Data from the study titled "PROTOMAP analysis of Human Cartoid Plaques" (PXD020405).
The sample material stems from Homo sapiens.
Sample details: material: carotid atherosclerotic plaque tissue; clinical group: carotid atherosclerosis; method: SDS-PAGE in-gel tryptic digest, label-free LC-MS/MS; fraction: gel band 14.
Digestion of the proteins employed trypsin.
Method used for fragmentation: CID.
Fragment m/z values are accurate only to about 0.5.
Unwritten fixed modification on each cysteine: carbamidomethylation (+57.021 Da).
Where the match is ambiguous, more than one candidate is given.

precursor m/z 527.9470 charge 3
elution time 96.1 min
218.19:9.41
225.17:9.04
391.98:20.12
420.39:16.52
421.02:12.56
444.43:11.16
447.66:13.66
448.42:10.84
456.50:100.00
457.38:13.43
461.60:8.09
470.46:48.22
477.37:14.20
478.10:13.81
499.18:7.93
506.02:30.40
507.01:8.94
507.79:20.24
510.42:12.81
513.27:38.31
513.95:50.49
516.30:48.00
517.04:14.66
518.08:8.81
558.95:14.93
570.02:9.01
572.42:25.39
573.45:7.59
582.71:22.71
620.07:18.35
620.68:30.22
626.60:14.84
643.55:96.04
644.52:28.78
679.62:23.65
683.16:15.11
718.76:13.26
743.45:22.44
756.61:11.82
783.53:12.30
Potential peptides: {"SHDTTSNT(-h2o)LAQLLAK": 0.65, "SHDT(-h2o)TSNTLAQLLAK": 0.05, "SHDTT(-h2o)SNTLAQLLAK": 0.05, "SHD(-h2o)TTSNTLAQLLAK": 0.05}
From protein: Caveolae-associated protein 3 (CAVIN3, Q969G5); Location: 70-84; Taxon: Homo sapiens
Peak labels (first sequence): 643.55 y6+; 470.46 b9++; 506.02 b10++; 644.52 y6+ M+1; 572.42 y5+; 679.62 y13++; 743.45 b7+; 420.39 y8++; 683.16 b13++; 626.60 b12++; 477.37 y9++; 718.76 b14++; 756.61 y7+; 444.43 y4+; 218.19 y2+; 225.17 b2+; 570.02 b11++; 499.18 y14+++; 573.45 y5+ M+1